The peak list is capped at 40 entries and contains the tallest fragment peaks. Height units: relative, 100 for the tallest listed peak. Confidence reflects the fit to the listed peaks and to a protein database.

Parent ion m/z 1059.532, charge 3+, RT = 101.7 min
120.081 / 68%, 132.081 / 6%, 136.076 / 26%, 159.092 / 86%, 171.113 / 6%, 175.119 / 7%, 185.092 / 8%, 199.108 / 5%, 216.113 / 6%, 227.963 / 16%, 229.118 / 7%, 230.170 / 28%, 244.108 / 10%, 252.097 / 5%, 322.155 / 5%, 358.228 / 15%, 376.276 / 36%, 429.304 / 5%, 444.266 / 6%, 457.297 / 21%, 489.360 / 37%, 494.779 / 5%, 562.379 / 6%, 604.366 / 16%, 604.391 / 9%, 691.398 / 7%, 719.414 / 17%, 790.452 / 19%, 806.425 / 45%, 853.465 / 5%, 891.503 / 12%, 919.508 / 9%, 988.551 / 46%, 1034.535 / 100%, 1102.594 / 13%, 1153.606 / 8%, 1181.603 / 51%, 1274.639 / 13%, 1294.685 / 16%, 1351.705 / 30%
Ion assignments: y1 +K(tmt) (376.276); y2 +I (489.360); y3 +D (604.391); y4 +D (719.414); y5 +A (790.452); y6 +T (891.503); y7 +P (988.551); y7^2+ (494.779); y8 +N (1102.594); y10 +GD (1274.639); b1 +(tmt)-Q (358.228); b2 +V (457.297); b3 +F (604.366); b4 +S (691.398); b5 +D (806.425); b6 +L (919.508); b7 +D (1034.535); b8 +F (1181.603); b9 +I (1294.685); b10 +G (1351.705); a2 (429.304); a8 (1153.606); internal IG (171.113); internal PT (199.108); internal GW-28 (216.113); internal DL (229.118); internal GW (244.108); imm(F) (120.081); imm(Y) (136.076); imm(W) (159.092); cleaved tag (230.170)
Candidate: (tmt)-QVFSDLDFIGWYTTGDNPTADDIK(tmt) (firm)
Elemental formula: C139[13C]8H216N30[15N]2O46; Theoretical neutral mass: 3175.5756 Da; Share of listed intensity explained: 92%; Backbone bonds with an ion: 19 of 23; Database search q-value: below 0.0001; Organism: Drosophila melanogaster

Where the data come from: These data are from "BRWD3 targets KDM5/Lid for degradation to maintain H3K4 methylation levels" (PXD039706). The sample originates from Drosophila melanogaster. Recorded for this sample: material: embryos; time: 18-24 h after egg laying; extract: anti-HA immunoprecipitation; mixed conditions: BRWD3-HA IP and Oregon-R control IP, 3 replicates each. The digest was prepared with trypsin. The peptide ions were fragmented by HCD; the mass spectrometer was Orbitrap Fusion.